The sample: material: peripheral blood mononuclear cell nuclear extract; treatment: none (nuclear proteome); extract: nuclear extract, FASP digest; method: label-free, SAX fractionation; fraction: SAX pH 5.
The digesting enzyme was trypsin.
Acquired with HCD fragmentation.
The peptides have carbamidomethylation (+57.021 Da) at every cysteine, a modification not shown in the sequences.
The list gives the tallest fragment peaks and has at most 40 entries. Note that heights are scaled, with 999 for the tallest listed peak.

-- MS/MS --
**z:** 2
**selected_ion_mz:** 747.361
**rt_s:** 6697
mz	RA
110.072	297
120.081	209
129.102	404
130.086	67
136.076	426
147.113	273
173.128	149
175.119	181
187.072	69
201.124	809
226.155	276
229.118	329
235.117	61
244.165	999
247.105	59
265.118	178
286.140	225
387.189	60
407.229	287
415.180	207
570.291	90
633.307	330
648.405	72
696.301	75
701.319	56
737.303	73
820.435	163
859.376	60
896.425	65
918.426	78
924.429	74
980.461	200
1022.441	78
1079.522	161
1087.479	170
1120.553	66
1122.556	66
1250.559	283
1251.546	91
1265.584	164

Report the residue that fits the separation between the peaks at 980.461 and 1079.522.
Delta = 99.061; match: valine (V) (residue mass 99.068).

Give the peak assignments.
y1 +K (147.113), y2 +P (244.165), y3 +Y (407.229), y4 +Y (570.291), y6 +HL (820.435), y7 +C (980.461), y8 +V (1079.522), y10 +GE (1265.584), y10^2 (633.307), b2 +DL (229.118), b3 +G (286.140), b4 +E (415.180), b8 (924.429), b9 +Y (1087.479), b10 +Y (1250.559), y1-H2O (129.102), y1-NH3 (130.086), y2-H2O (226.155), a2 (201.124), a4 (387.189), a8 (896.425), GE internal (187.072), imm H (110.072), imm Y (136.076)

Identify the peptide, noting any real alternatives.
DLGEVCHLYYPK [near certain, 99%]

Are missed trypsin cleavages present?
It has none.

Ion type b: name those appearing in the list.
b2, b3, b4, b8, b9 and b10.

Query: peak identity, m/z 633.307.
m/z: 633.307 | Ion: y10^2 | Description: the last 10 residues (GEVCHLYYPK), charge 2+